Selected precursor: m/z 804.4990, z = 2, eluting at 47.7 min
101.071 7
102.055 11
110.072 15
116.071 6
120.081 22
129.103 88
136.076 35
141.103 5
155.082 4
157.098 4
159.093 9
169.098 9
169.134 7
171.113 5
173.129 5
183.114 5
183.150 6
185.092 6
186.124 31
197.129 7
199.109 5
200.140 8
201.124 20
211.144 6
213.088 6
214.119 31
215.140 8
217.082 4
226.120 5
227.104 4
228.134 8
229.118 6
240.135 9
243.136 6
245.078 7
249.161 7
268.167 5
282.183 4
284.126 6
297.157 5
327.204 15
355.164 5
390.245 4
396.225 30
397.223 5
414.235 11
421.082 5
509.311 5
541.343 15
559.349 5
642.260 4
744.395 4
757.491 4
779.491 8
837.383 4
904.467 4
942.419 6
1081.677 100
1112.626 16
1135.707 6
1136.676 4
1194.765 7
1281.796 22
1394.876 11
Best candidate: NVLSIPNILVKEIR, probability 90%
Formula: C73H130N20O20; Calculated monoisotopic mass: 1606.9770 Da; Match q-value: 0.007; Protein match: Eukaryotic translation initiation factor 4E-binding protein 1 (LOC103506044, A0A1S3CVJ4); Position in protein: 66-79; Protein's organism: Diaphorina citri; Order not fixed by the main ion series: N1-V2, P6-I8, L9-R14
Peak labels: E immonium 102.055, a(2) 186.124, b(2) 214.119, b(3) 327.204, b(4)-H2O 396.225, b(4) 414.235, b(5)-H2O 509.311, y(9)²⁺ 541.343, y(6) 757.491, y(9) 1081.677, y(10) 1194.765, y(11) 1281.796, y(12) 1394.876

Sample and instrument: The sample originates from Diaphorina citri. Enzyme: none (no digestion step). Measured on Orbitrap Fusion Lumos.